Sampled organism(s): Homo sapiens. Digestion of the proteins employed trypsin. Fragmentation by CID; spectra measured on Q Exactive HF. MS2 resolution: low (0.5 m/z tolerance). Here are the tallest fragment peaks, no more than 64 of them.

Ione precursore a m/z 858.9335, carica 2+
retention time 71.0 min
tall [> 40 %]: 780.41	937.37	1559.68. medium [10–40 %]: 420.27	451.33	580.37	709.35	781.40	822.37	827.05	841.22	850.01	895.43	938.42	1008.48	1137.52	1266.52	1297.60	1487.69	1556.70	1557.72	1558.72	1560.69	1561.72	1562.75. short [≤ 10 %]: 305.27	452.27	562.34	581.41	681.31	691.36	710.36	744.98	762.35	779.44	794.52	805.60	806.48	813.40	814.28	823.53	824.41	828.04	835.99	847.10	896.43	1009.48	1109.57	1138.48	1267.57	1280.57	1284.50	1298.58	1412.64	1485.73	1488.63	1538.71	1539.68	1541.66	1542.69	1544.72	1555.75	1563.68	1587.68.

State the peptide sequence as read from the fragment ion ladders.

Precursor m/z 858.9335, charge 2+, neutral mass 1715.852 Da.

y series, read from the C-terminus, beginning at water plus a proton (19.018):
y1 451.33: +432.31 = K(+304.21)
y2 580.37: +129.04 = E
y3 709.35: +128.98 = E
y4 780.41: +71.06 = A
y5 895.43: +115.02 = D
y 1297.60: +402.17 = a gap that this step does not resolve
How far from the last y ion to MH+? 419.26 = D with the terminal +304.21

b ladder, starting at 1.007 for a proton, read from the N-terminus:
b1 420.27: +419.26 = D with the terminal +304.21
b 822.37: +402.10 = a gap that this step does not resolve
b 937.37: +115.00 = D
b 1266.52: +329.15 = a gap that this step does not resolve
Delta mass, final b ion to full peptide (MH+ minus water): 432.33 = K(+304.21)

Putting the steps together: (tmtpro)-D<402.10>DAEEK(tmtpro). This is not a full sequence.

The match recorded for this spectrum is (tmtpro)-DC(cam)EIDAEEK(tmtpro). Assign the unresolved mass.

- C(cam)EI: calculated 402.157, observed 402.10
Peptide mass: 1715.853 Da (calculated).

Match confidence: 99%
Peaks accounted for:
  451.33 y1
  580.37 y2
  709.35 y3
  780.41 y4
  895.43 y5
  1297.60 y8
  420.27 b1
  822.37 b4
  937.37 b5
  1266.52 b8
  762.35 y4-H2O
  1280.57 y8-NH3
  681.31 a3
  1109.57 a7
  1008.48 b6 or y6
  1137.52 y7 or b7
  850.01 precursor-H2O^2+
  452.27 y1 isotope
  581.41 y2 isotope
  710.36 y3 isotope
  781.40 y4 isotope
  823.53 b4 isotope
  896.43 y5 isotope
  938.42 b5 isotope
  1267.57 b8 isotope
  1298.58 y8 isotope